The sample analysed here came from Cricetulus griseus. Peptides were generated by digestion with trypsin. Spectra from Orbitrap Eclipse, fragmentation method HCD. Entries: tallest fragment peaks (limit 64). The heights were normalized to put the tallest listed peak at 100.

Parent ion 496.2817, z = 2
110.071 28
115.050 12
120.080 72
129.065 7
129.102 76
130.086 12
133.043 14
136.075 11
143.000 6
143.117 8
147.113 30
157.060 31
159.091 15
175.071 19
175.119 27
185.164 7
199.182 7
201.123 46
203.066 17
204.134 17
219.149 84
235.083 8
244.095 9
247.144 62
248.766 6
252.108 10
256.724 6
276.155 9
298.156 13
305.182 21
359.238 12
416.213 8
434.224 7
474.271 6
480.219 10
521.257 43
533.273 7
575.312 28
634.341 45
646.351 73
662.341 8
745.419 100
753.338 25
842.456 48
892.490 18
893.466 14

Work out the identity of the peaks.
175.12	y1 +R
359.24	y3 +AI
474.27	y4 +D
575.31	y5 +T
646.35	y6 +A
745.42	y7 +V
892.49	y8 +F
247.14	b2 +VF
219.15	a2
120.08	immonium F

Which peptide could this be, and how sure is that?
VFVATDAIR (confident)
Probable second peptide in the scan: DLNHIC(+57.02)VISETGK, charge 3, m/z 495.92; its peaks: y1 147.11, y2 204.13, y3 305.18, y4 434.22, b4 480.22, y5 521.26, y6 634.34, b6 753.34